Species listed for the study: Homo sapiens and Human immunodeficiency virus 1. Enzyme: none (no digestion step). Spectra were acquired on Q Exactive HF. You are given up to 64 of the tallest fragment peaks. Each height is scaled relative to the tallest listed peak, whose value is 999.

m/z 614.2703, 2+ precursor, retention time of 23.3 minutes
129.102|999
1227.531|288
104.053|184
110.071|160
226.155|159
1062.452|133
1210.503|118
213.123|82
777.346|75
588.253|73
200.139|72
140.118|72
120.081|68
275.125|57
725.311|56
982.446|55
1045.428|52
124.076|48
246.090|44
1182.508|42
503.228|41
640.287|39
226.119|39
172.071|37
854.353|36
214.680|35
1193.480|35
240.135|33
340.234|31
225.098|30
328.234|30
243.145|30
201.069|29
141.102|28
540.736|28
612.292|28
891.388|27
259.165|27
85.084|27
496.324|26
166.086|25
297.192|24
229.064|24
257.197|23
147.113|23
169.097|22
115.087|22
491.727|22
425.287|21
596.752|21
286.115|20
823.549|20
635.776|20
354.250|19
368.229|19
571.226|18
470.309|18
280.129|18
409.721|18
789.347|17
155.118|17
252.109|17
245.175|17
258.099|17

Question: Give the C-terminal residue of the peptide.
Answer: F, that is, phenylalanine.

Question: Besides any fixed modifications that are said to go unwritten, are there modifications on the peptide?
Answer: No, none.

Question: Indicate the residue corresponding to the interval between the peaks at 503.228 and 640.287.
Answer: A residue mass of 137.059, that of histidine (H), matches the observed gap of 137.059.

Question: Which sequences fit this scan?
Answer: MNKEHHNGNF (confidence 99%)

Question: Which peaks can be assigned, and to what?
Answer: 104.05 Imm-M, 110.07 Imm-H, 120.08 Imm-F, 166.09 y(1), 229.06 b(2)-NH3, 246.09 b(2), 280.13 y(2), 286.12 y(5)-NH3++, 491.73 y(8)++, 503.23 b(4), 571.23 y(5)-NH3, 588.25 y(5), 612.29 a(5), 640.29 b(5), 725.31 y(6), 777.35 b(6), 854.35 y(7), 891.39 b(7), 982.45 y(8), 1045.43 b(9)-NH3, 1062.45 b(9), 1227.53 precursor

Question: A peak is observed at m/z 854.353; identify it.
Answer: It is y(7) at m/z 854.353: the last 7 residues (EHHNGNF), charge 1+.

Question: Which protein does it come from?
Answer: Vacuole membrane protein 1 (VMP1, Q96GC9, Homo sapiens), residues 15 to 24.

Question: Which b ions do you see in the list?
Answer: b2, b4, b5, b6, b7 and b9.